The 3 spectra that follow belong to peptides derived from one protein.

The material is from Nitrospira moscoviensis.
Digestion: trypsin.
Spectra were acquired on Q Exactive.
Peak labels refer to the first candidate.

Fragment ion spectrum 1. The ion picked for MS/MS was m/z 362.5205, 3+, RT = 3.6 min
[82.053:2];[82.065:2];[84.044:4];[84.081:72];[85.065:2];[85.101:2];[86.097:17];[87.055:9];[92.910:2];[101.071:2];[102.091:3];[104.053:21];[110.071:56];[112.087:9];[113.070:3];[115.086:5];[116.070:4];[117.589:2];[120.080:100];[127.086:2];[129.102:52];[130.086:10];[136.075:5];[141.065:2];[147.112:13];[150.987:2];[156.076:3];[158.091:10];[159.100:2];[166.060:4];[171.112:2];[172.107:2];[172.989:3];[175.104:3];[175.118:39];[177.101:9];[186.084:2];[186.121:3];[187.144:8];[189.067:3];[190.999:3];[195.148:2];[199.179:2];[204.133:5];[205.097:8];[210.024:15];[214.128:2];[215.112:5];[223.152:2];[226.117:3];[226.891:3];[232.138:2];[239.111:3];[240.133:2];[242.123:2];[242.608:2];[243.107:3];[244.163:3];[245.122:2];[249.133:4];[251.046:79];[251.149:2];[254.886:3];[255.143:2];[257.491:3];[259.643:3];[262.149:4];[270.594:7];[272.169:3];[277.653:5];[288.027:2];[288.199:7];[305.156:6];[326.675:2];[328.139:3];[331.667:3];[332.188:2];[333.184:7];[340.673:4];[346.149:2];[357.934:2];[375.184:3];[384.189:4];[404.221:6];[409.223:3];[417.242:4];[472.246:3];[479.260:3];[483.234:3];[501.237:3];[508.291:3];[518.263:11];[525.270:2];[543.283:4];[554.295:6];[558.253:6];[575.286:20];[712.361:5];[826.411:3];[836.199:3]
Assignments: 175.12 y1+ +R, 288.20 y2+ +L, 417.24 y3+ +E, 554.30 y4+ +H, 277.65 y4++, 712.36 y6+ +SA, 826.41 y7+ +N, 158.09 y1-NH3+, 84.04 imm(E-H2O), 84.08 imm(K-NH3), 86.10 imm(L/I), 87.06 imm(N), 104.05 imm(M), 110.07 imm(H), 112.09 imm(R-NH3)
Putative peptide: MKNSAHELR (high, 98%)
Probably mixed in: FGNAASR, 2+, precursor 361.68. Ions: 205.10 b2+, 262.15 y2+, 333.18 y3+, 404.22 y4+, 518.26 y5+, 575.29 y6+

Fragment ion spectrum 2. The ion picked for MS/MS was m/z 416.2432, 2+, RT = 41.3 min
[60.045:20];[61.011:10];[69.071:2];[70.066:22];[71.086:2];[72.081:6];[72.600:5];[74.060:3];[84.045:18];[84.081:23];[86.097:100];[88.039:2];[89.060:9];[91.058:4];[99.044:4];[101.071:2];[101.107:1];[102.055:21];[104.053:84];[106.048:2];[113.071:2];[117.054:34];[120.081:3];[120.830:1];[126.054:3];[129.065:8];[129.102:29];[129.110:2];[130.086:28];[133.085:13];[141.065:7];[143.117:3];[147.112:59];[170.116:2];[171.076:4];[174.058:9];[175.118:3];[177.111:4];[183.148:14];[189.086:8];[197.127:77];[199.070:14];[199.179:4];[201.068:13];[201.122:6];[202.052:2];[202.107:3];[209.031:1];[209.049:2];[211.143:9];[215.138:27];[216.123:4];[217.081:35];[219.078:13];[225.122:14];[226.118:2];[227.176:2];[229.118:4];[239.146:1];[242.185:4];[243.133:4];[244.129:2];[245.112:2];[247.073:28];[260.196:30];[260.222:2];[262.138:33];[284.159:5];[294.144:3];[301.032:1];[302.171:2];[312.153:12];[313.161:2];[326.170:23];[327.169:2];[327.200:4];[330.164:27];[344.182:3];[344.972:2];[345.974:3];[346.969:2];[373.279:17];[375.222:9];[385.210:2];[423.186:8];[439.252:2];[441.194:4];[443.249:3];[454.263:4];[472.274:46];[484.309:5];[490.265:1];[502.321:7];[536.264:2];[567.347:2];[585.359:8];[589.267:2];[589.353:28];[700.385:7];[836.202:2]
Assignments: 147.11 y1+ +K, 260.20 y2+ +L, 373.28 y3+ +L, 502.32 y4+ +E, 589.35 y5+ +S, 243.13 b2+ +EL, 330.16 b3+ +S, 129.10 y1-H2O+, 130.09 y1-NH3+, 242.19 y2-H2O+, 484.31 y4-H2O+, 225.12 b2-H2O+, 312.15 b3-H2O+, 441.19 b4-H2O+, 102.06 a1+, 215.14 a2+, 302.17 a3+, 443.25 int LSEL, 60.05 imm(S), 84.05 imm(E-H2O), 84.08 imm(K-NH3), 86.10 imm(L/I), 101.11 imm(K)
Putative peptide: ELSELLK (high, 98%)
Probably mixed in: MDLPLDK, 2+, precursor 416.22. Ions: 247.07 b2+, 262.14 y2+, 375.22 y3+, 472.27 y4+, 585.36 y5+, 700.39 y6+

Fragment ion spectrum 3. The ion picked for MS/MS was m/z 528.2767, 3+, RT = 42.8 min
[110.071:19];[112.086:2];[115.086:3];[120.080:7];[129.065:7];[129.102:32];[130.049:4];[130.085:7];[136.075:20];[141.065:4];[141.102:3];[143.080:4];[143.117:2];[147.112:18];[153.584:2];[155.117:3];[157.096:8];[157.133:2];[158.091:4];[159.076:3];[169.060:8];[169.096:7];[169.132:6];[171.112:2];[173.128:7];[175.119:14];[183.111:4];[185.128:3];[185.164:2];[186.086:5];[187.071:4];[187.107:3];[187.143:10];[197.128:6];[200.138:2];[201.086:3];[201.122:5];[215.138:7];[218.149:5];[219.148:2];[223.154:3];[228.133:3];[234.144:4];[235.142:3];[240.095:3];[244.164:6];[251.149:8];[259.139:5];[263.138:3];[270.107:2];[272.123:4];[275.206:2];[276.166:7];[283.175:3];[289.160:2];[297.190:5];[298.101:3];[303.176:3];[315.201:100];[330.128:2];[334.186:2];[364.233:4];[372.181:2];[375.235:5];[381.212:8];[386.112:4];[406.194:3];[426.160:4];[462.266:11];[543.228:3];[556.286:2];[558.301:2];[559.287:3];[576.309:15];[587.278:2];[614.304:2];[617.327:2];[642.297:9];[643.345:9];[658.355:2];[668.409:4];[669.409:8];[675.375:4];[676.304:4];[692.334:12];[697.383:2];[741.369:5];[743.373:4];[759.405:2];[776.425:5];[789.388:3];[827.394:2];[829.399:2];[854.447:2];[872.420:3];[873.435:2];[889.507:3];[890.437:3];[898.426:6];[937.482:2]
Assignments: 175.12 y1+ +R, 276.17 y2+ +T, 375.24 y3+ +V, 462.27 y4+ +S, 576.31 y5+ +N, 675.38 y6+ +V, 776.43 y7+ +T, 889.51 y8+ +L, 187.07 b2+ +EG, 158.09 y1-NH3+, 259.14 y2-NH3+, 558.30 y5-H2O+, 559.29 y5-NH3+, 658.36 y6-NH3+, 759.41 y7-NH3+, 169.06 b2-H2O+, 298.10 b3-H2O+, 426.16 b4-H2O+, 676.30 b6-H2O+, 789.39 b7-H2O+, 890.44 b8-H2O+, 159.08 a2+, 364.23 int LHL, 110.07 imm(H), 112.09 imm(R-NH3)
Putative peptide: EGEQLHLTVNSVTR (high, 99%)

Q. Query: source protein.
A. Alanine--tRNA ligase (alaS, A0A0K2GD80).

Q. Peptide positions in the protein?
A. MKNSAHELR (1-9), EGEQLHLTVNSVTR (545-558), ELSELLK (717-723).

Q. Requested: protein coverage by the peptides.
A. Sequence coverage is 3% (30 of 877 residues).